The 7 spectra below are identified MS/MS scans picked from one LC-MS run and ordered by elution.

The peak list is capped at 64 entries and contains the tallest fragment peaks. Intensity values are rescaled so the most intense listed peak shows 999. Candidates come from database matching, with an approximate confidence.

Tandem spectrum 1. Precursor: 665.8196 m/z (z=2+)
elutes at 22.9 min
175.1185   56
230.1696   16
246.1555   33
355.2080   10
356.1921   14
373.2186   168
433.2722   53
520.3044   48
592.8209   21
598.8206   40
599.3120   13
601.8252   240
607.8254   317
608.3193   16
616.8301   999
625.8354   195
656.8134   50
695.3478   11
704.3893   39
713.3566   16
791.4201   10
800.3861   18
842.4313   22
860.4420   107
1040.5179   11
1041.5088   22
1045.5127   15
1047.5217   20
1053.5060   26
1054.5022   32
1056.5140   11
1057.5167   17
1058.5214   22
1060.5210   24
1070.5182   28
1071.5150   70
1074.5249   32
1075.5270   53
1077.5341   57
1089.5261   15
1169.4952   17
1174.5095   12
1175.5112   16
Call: (tmtpro)-QSPSSS(ph)PTR (confidence 98%)
Annotation:
175.1185   56 <y1>
230.1696   16 <n/a>
246.1555   33 <n/a>
355.2080   10 <y3-H2O>
356.1921   14 <y3-NH3>
373.2186   168 <y3>
433.2722   53 <b1>
520.3044   48 <b2>
592.8209   21 <n/a>
598.8206   40 <n/a>
599.3120   13 <n/a>
601.8252   240 <n/a>
607.8254   317 <n/a>
608.3193   16 <n/a>
616.8301   999 <p-H3PO4++>
625.8354   195 <n/a>
656.8134   50 <p-H2O++>
695.3478   11 <n/a>
704.3893   39 <b4>
713.3566   16 <y7-H3PO4>
791.4201   10 <b5>
800.3861   18 <y8-H3PO4>
842.4313   22 <n/a>
860.4420   107 <b6-H3PO4>
1040.5179   11 <n/a>
1041.5088   22 <n/a>
1045.5127   15 <n/a>
1047.5217   20 <n/a>
1053.5060   26 <n/a>
1054.5022   32 <n/a>
1056.5140   11 <n/a>
1057.5167   17 <n/a>
1058.5214   22 <n/a>
1060.5210   24 <n/a>
1070.5182   28 <n/a>
1071.5150   70 <n/a>
1074.5249   32 <n/a>
1075.5270   53 <n/a>
1077.5341   57 <n/a>
1089.5261   15 <n/a>
1169.4952   17 <n/a>
1174.5095   12 <n/a>
1175.5112   16 <n/a>

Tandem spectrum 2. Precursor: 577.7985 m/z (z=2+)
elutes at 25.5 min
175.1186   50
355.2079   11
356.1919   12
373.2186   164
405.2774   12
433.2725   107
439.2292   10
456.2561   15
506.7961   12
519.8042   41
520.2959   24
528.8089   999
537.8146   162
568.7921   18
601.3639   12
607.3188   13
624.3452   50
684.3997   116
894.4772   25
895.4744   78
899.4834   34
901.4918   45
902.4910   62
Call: (tmtpro)-QPAT(ph)PTR (confidence 98%)
Annotation:
175.1186   50 <y1>
355.2079   11 <y3-H2O>
356.1919   12 <y3-NH3>
373.2186   164 <y3>
405.2774   12 <a1>
433.2725   107 <b1>
439.2292   10 <n/a>
456.2561   15 <y4-H3PO4>
506.7961   12 <n/a>
519.8042   41 <n/a>
520.2959   24 <n/a>
528.8089   999 <p-H3PO4++>
537.8146   162 <n/a>
568.7921   18 <p-H2O++>
601.3639   12 <b3>
607.3188   13 <n/a>
624.3452   50 <y6-H3PO4>
684.3997   116 <b4-H3PO4>
894.4772   25 <n/a>
895.4744   78 <n/a>
899.4834   34 <n/a>
901.4918   45 <n/a>
902.4910   62 <n/a>

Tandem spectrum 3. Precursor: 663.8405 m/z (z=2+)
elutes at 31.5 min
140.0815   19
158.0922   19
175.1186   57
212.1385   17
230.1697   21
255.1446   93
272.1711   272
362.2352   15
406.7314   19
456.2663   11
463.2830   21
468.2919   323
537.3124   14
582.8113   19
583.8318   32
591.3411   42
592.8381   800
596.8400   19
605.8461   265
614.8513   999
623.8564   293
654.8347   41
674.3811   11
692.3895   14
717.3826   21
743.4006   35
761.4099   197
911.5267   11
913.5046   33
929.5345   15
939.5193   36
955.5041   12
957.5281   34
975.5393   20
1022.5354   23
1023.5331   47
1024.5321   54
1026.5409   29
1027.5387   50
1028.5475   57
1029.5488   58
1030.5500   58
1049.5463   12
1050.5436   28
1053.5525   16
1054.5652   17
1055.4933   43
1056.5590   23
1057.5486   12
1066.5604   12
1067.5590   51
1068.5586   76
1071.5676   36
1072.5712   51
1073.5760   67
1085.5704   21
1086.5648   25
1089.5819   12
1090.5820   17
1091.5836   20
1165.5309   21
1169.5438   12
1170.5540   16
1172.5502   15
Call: (tmtpro)-GTQTS(ph)PVPR (confidence 99%)
Annotation:
140.0815   19 <n/a>
158.0922   19 <y1-NH3>
175.1186   57 <y1>
212.1385   17 <n/a>
230.1697   21 <n/a>
255.1446   93 <y2-NH3>
272.1711   272 <y2>
362.2352   15 <b1>
406.7314   19 <n/a>
456.2663   11 <n/a>
463.2830   21 <b2>
468.2919   323 <y4>
537.3124   14 <y5-H3PO4>
582.8113   19 <n/a>
583.8318   32 <n/a>
591.3411   42 <b3>
592.8381   800 <n/a>
596.8400   19 <n/a>
605.8461   265 <n/a>
614.8513   999 <p-H3PO4++>
623.8564   293 <n/a>
654.8347   41 <p-H2O++>
674.3811   11 <b4-H2O>
692.3895   14 <b4>
717.3826   21 <n/a>
743.4006   35 <n/a>
761.4099   197 <b5-H3PO4>
911.5267   11 <n/a>
913.5046   33 <n/a>
929.5345   15 <n/a>
939.5193   36 <n/a>
955.5041   12 <n/a>
957.5281   34 <b7-H3PO4>
975.5393   20 <n/a>
1022.5354   23 <n/a>
1023.5331   47 <n/a>
1024.5321   54 <n/a>
1026.5409   29 <n/a>
1027.5387   50 <n/a>
1028.5475   57 <n/a>
1029.5488   58 <n/a>
1030.5500   58 <n/a>
1049.5463   12 <n/a>
1050.5436   28 <n/a>
1053.5525   16 <n/a>
1054.5652   17 <n/a>
1055.4933   43 <n/a>
1056.5590   23 <n/a>
1057.5486   12 <n/a>
1066.5604   12 <n/a>
1067.5590   51 <n/a>
1068.5586   76 <n/a>
1071.5676   36 <n/a>
1072.5712   51 <n/a>
1073.5760   67 <n/a>
1085.5704   21 <n/a>
1086.5648   25 <n/a>
1089.5819   12 <n/a>
1090.5820   17 <n/a>
1091.5836   20 <n/a>
1165.5309   21 <n/a>
1169.5438   12 <n/a>
1170.5540   16 <n/a>
1172.5502   15 <n/a>

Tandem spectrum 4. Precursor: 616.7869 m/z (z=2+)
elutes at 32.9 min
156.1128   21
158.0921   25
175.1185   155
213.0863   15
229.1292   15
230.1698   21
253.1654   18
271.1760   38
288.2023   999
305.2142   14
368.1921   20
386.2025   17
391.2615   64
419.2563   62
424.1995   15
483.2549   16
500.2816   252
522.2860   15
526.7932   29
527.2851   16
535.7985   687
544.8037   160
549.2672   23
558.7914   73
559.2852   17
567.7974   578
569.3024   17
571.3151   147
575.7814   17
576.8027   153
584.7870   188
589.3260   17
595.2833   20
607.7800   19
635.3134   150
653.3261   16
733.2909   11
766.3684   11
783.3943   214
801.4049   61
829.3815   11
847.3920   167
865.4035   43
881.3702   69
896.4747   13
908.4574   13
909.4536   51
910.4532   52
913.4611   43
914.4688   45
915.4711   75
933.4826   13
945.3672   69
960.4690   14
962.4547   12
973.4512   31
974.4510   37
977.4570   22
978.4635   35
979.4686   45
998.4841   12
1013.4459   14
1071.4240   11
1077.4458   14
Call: (tmtpro)-NM(ox)S(ph)PDLR (confidence 99%)
Annotation:
156.1128   21 <n/a>
158.0921   25 <y1-NH3>
175.1185   155 <y1>
213.0863   15 <int. PD>
229.1292   15 <n/a>
230.1698   21 <n/a>
253.1654   18 <n/a>
271.1760   38 <y2-NH3>
288.2023   999 <y2>
305.2142   14 <tag ion>
368.1921   20 <n/a>
386.2025   17 <y3-NH3>
391.2615   64 <a1>
419.2563   62 <b1>
424.1995   15 <n/a>
483.2549   16 <y4-NH3>
500.2816   252 <y4>
522.2860   15 <n/a>
526.7932   29 <n/a>
527.2851   16 <n/a>
535.7985   687 <n/a>
544.8037   160 <n/a>
549.2672   23 <b2-NH3>
558.7914   73 <n/a>
559.2852   17 <n/a>
567.7974   578 <p-H3PO4++>
569.3024   17 <y5-H3PO4>
571.3151   147 <n/a>
575.7814   17 <n/a>
576.8027   153 <n/a>
584.7870   188 <p-CH4SO++>
589.3260   17 <n/a>
595.2833   20 <n/a>
607.7800   19 <p-H2O++>
635.3134   150 <b3-H3PO4>
653.3261   16 <n/a>
733.2909   11 <b3>
766.3684   11 <n/a>
783.3943   214 <n/a>
801.4049   61 <n/a>
829.3815   11 <n/a>
847.3920   167 <b5-H3PO4>
865.4035   43 <n/a>
881.3702   69 <b5-CH4SO>
896.4747   13 <n/a>
908.4574   13 <n/a>
909.4536   51 <n/a>
910.4532   52 <n/a>
913.4611   43 <n/a>
914.4688   45 <n/a>
915.4711   75 <n/a>
933.4826   13 <n/a>
945.3672   69 <b5>
960.4690   14 <b6-H3PO4>
962.4547   12 <n/a>
973.4512   31 <n/a>
974.4510   37 <n/a>
977.4570   22 <n/a>
978.4635   35 <n/a>
979.4686   45 <n/a>
998.4841   12 <n/a>
1013.4459   14 <n/a>
1071.4240   11 <n/a>
1077.4458   14 <n/a>

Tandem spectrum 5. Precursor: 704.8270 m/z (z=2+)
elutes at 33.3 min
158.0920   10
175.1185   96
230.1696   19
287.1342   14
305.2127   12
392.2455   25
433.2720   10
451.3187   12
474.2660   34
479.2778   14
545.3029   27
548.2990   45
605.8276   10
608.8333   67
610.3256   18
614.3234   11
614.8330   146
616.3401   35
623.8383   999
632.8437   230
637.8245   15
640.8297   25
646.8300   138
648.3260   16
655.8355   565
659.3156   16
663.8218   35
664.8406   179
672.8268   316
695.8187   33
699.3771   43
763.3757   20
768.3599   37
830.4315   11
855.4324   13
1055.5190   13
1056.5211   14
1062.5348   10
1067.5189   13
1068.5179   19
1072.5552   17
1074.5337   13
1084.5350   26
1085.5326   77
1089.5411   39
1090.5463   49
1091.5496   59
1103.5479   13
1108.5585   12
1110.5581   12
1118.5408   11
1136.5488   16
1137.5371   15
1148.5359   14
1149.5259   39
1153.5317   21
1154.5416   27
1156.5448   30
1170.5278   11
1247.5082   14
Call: (tmtpro)-SSS(ph)M(ox)AAGLER (confidence 95%)
Annotation:
158.0920   10 <y1-NH3>
175.1185   96 <y1>
230.1696   19 <n/a>
287.1342   14 <y2-NH3>
305.2127   12 <tag ion>
392.2455   25 <b1>
433.2720   10 <n/a>
451.3187   12 <n/a>
474.2660   34 <y4>
479.2778   14 <b2>
545.3029   27 <y5>
548.2990   45 <b3-H3PO4>
605.8276   10 <n/a>
608.8333   67 <n/a>
610.3256   18 <n/a>
614.3234   11 <n/a>
614.8330   146 <n/a>
616.3401   35 <y6>
623.8383   999 <n/a>
632.8437   230 <n/a>
637.8245   15 <n/a>
640.8297   25 <n/a>
646.8300   138 <n/a>
648.3260   16 <n/a>
655.8355   565 <p-H3PO4++>
659.3156   16 <n/a>
663.8218   35 <n/a>
664.8406   179 <n/a>
672.8268   316 <p-CH4SO++>
695.8187   33 <p-H2O++>
699.3771   43 <y7-CH4SO>
763.3757   20 <y7>
768.3599   37 <n/a>
830.4315   11 <n/a>
855.4324   13 <n/a>
1055.5190   13 <n/a>
1056.5211   14 <n/a>
1062.5348   10 <n/a>
1067.5189   13 <n/a>
1068.5179   19 <n/a>
1072.5552   17 <n/a>
1074.5337   13 <n/a>
1084.5350   26 <n/a>
1085.5326   77 <n/a>
1089.5411   39 <n/a>
1090.5463   49 <n/a>
1091.5496   59 <n/a>
1103.5479   13 <n/a>
1108.5585   12 <n/a>
1110.5581   12 <n/a>
1118.5408   11 <n/a>
1136.5488   16 <b9-H3PO4>
1137.5371   15 <n/a>
1148.5359   14 <n/a>
1149.5259   39 <n/a>
1153.5317   21 <n/a>
1154.5416   27 <n/a>
1156.5448   30 <n/a>
1170.5278   11 <b9-CH4SO>
1247.5082   14 <n/a>

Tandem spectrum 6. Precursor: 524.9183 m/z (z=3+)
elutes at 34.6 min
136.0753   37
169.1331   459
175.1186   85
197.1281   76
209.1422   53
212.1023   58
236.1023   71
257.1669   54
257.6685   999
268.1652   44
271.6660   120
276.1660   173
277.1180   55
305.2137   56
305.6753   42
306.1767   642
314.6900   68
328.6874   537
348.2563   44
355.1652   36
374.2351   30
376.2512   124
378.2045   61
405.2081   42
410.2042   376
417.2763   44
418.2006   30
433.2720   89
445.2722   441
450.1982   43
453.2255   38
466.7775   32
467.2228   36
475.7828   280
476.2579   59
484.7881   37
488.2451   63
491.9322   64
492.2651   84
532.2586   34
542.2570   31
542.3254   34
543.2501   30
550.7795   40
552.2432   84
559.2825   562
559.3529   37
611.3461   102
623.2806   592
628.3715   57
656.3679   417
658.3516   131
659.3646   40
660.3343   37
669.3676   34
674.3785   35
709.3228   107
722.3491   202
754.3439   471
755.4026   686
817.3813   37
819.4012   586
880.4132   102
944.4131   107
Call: (tmtpro)-AS(ph)PNPVAM(ox)ETR (confidence 99%)
Annotation:
136.0753   37 <n/a>
169.1331   459 <n/a>
175.1186   85 <y1>
197.1281   76 <n/a>
209.1422   53 <n/a>
212.1023   58 <n/a>
236.1023   71 <n/a>
257.1669   54 <n/a>
257.6685   999 <n/a>
268.1652   44 <int. PVA>
271.6660   120 <n/a>
276.1660   173 <y2>
277.1180   55 <n/a>
305.2137   56 <tag ion>
305.6753   42 <n/a>
306.1767   642 <n/a>
314.6900   68 <n/a>
328.6874   537 <n/a>
348.2563   44 <a1>
355.1652   36 <n/a>
374.2351   30 <n/a>
376.2512   124 <b1>
378.2045   61 <y7-CH4SO++>
405.2081   42 <y3>
410.2042   376 <y7++>
417.2763   44 <n/a>
418.2006   30 <n/a>
433.2720   89 <n/a>
445.2722   441 <b2-H3PO4>
450.1982   43 <n/a>
453.2255   38 <n/a>
466.7775   32 <n/a>
467.2228   36 <y8++>
475.7828   280 <n/a>
476.2579   59 <n/a>
484.7881   37 <n/a>
488.2451   63 <y4-CH4SO>
491.9322   64 <n/a>
492.2651   84 <n/a>
532.2586   34 <n/a>
542.2570   31 <n/a>
542.3254   34 <b3-H3PO4>
543.2501   30 <b2>
550.7795   40 <n/a>
552.2432   84 <y4>
559.2825   562 <y5-CH4SO>
559.3529   37 <n/a>
611.3461   102 <n/a>
623.2806   592 <y5>
628.3715   57 <n/a>
656.3679   417 <b4-H3PO4>
658.3516   131 <y6-CH4SO>
659.3646   40 <n/a>
660.3343   37 <n/a>
669.3676   34 <n/a>
674.3785   35 <n/a>
709.3228   107 <n/a>
722.3491   202 <y6>
754.3439   471 <b4>
755.4026   686 <y7-CH4SO>
817.3813   37 <n/a>
819.4012   586 <y7>
880.4132   102 <n/a>
944.4131   107 <n/a>

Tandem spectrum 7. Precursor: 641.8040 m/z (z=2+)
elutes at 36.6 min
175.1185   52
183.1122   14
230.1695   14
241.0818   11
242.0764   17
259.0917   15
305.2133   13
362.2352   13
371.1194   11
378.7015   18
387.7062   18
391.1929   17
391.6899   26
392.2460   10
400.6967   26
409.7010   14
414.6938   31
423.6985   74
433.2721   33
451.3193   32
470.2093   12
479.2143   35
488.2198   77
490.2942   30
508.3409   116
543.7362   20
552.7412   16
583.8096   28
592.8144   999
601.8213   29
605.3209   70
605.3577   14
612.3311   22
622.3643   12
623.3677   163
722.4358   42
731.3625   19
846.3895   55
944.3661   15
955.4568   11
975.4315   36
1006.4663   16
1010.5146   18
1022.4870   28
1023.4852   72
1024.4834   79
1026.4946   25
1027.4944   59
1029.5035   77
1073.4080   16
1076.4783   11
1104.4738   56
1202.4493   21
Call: (tmtpro)-SGYLS(ph)SER (confidence 90%)
Annotation:
175.1185   52 <y1>
183.1122   14 <n/a>
230.1695   14 <n/a>
241.0818   11 <n/a>
242.0764   17 <n/a>
259.0917   15 <n/a>
305.2133   13 <tag ion>
362.2352   13 <n/a>
371.1194   11 <n/a>
378.7015   18 <n/a>
387.7062   18 <n/a>
391.1929   17 <y3>
391.6899   26 <n/a>
392.2460   10 <b1>
400.6967   26 <n/a>
409.7010   14 <n/a>
414.6938   31 <n/a>
423.6985   74 <n/a>
433.2721   33 <n/a>
451.3193   32 <n/a>
470.2093   12 <n/a>
479.2143   35 <n/a>
488.2198   77 <n/a>
490.2942   30 <n/a>
508.3409   116 <n/a>
543.7362   20 <n/a>
552.7412   16 <n/a>
583.8096   28 <n/a>
592.8144   999 <p-H3PO4++>
601.8213   29 <n/a>
605.3209   70 <n/a>
605.3577   14 <n/a>
612.3311   22 <b3>
622.3643   12 <n/a>
623.3677   163 <n/a>
722.4358   42 <n/a>
731.3625   19 <n/a>
846.3895   55 <n/a>
944.3661   15 <n/a>
955.4568   11 <n/a>
975.4315   36 <n/a>
1006.4663   16 <n/a>
1010.5146   18 <b7-H3PO4>
1022.4870   28 <n/a>
1023.4852   72 <n/a>
1024.4834   79 <n/a>
1026.4946   25 <n/a>
1027.4944   59 <n/a>
1029.5035   77 <n/a>
1073.4080   16 <n/a>
1076.4783   11 <n/a>
1104.4738   56 <n/a>
1202.4493   21 <n/a>

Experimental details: The sample originates from Homo sapiens. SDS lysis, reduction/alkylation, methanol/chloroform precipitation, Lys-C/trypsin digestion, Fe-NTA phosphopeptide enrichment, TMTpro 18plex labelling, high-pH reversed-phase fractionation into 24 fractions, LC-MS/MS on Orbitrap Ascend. Conditions of this sample: run type: fraction series; extract: Fe-NTA phosphopeptide enrichment; fraction: 8. The proteins had been digested by trypsin. Instrument: Orbitrap Ascend, HCD.